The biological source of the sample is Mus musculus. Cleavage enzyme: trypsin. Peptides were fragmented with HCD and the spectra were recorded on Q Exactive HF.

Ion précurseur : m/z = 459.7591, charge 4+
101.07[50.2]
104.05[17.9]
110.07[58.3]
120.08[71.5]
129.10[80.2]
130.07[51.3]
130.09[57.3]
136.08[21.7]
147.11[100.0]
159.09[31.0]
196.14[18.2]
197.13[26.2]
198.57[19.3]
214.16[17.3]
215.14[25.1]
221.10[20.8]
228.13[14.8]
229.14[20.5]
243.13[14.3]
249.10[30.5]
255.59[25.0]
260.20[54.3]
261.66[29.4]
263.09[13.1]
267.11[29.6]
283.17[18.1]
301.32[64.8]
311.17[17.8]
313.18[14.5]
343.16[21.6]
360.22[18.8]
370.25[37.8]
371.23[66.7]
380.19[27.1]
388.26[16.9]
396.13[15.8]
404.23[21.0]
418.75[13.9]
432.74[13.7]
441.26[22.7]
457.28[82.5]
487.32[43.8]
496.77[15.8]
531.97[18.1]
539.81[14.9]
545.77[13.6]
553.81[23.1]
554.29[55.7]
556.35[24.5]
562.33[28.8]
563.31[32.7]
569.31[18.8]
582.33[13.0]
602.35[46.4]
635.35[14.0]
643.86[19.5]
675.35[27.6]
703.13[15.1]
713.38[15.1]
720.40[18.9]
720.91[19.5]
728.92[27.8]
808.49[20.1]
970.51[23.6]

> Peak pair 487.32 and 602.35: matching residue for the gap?
The separation is 115.03, consistent with aspartate (D) at residue mass 115.03.

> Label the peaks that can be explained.
y1 147.11
y1-H2O 129.10
y3-NH3 371.23
imm. H 110.07
y1-NH3 130.09
y2 260.20
imm. Q 101.07
y5 602.35
y4 487.32
y3-H2O 370.25
imm. W 159.09
y12++ 728.92
b11++ 675.35
b3 380.19
a2 215.14
b9++ 553.81
QDV internal 343.16
b7++ 404.23
y12-NH3++ M+1 720.91
y10++ 643.86
y12-NH3++ 720.40
y13+++ 531.97
y3 388.26
y6-NH3 713.38
b2 243.13
y10-NH3++ 635.35

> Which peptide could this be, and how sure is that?
LEHGLTRIWQDVQLK
Confidence: almost certain, 99%

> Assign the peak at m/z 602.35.
Ion y5 is the peak at m/z 602.35: the last 5 residues (DVQLK), charge 1+.

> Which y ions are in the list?
y1, y2, y3, y4, y5, y10, y12 and y13.

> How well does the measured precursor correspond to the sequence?
The calculated m/z is 459.7586, so the error is +1.0 ppm.